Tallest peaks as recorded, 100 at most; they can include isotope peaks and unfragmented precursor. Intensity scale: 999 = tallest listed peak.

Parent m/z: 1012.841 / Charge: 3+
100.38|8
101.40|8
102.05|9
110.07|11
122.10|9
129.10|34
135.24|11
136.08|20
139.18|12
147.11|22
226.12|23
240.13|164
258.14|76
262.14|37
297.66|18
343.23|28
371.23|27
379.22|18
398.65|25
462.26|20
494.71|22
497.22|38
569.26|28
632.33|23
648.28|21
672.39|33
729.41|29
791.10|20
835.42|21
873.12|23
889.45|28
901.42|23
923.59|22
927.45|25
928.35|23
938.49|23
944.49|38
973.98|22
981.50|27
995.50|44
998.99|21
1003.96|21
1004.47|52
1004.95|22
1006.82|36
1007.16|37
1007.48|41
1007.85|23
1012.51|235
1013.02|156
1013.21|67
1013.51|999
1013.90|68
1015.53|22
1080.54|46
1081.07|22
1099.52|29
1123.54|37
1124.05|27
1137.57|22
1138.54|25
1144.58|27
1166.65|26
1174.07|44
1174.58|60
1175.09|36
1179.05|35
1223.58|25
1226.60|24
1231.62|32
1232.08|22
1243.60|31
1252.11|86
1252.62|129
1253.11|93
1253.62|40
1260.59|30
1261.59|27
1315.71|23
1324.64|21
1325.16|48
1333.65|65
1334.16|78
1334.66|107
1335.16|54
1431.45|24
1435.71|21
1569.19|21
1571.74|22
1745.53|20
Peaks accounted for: y1 +K (147.11); y2 +D (262.14); y4 +SL (462.26); y6 +PL (672.39); y7 +G (729.41); y9 +SQ (944.49); y10 +A (1015.53); y11 +E (1144.58); y12 +S (1231.62); y21 2+ (1123.54); y22 2+ +T (1174.07); y24 2+ +GV (1252.11); y25 2+ +Y (1333.65); b3 +GSL (258.14); b4 +I (371.23); y1-H2O (129.10); y24-NH3 2+ (1243.60); y25-H2O 2+ (1324.64); b3-H2O (240.13); a4 (343.23); int. PQ (226.12); imm. E (102.05); imm. H (110.07); imm. Y (136.08); y22 2+ isotope (1174.58); y22 2+ 2nd isotope (1175.09); y24 2+ isotope (1252.62); y25 2+ isotope (1334.16); y25 2+ 2nd isotope (1334.66); y25 2+ 3rd isotope (1335.16)
Possible peptides:
- GSLIYGVTSPQRGHSQHSEASQGPLSLDK	confident
PTMs: none
Formula: C129H206N40O45
Calculated mass: 3035.5061 Da
Explained intensity: 32%
Bond coverage: 14 of 28
Observed mass: 3035.501 Da

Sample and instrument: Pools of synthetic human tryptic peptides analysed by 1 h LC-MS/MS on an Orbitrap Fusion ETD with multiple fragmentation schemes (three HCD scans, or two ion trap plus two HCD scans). Sample details: run type: standard. Fragmentation mode: HCD. The peptides are synthetic standards.